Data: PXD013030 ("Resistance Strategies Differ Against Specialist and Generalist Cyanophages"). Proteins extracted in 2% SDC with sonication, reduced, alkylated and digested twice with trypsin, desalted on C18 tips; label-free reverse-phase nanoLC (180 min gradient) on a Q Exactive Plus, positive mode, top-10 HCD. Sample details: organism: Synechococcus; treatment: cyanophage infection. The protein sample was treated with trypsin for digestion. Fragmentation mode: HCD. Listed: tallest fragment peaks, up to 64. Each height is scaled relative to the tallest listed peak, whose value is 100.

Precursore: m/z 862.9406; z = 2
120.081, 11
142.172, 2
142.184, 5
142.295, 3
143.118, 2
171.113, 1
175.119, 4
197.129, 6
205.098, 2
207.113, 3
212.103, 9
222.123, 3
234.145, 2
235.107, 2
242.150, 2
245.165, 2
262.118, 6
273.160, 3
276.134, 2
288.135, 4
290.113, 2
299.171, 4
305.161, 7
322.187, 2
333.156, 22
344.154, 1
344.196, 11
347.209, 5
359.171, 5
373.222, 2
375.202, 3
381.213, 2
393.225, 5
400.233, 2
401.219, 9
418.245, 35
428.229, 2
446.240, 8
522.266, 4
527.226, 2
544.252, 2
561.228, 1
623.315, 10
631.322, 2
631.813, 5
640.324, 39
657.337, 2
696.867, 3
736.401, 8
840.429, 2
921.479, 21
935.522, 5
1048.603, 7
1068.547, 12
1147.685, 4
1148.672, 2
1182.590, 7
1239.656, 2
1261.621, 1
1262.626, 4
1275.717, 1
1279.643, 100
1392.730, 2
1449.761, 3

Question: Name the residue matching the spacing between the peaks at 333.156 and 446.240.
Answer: The gap comes to 113.084. The residue that fits is leucine or isoleucine (L/I), residue mass 113.084.

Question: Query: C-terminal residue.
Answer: Arginine, written R.

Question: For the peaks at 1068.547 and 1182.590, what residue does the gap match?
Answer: Peak-to-peak difference 114.043; matches asparagine (N), residue mass 114.043.

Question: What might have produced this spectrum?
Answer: AGFGLPNFGQLTEAFR
Reliability: 0.99

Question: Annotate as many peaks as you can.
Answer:
120.08: immonium F
143.12: int. GL-CO
171.11: int. GL
175.12: y1
205.10: int. GF
212.10: int. PN
242.15: int. QL
262.12: int. NF
276.13: b3
299.17: int. GQL
305.16: y2-NH3
322.19: y2
333.16: b4
359.17: int. PNF
375.20: int. GFGL
393.23: y3
418.25: a5
428.23: b5-H2O
446.24: b5
522.27: y4
544.25: int. PNFGQ
623.32: y5
631.32: y11-H2O^2
631.81: y11-NH3^2
640.32: y11^2
657.34: b7
696.87: y12^2
736.40: y6
921.48: y8
1068.55: y9
1182.59: y10
1261.62: y11-H2O
1262.63: y11-NH3
1279.64: y11
1392.73: y12
1449.76: y13

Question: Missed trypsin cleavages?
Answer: None present.

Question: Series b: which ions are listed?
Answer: b3, b4, b5 and b7.

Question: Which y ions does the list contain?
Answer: y1, y2, y3, y4, y5, y6, y8, y9, y10, y11, y12 and y13.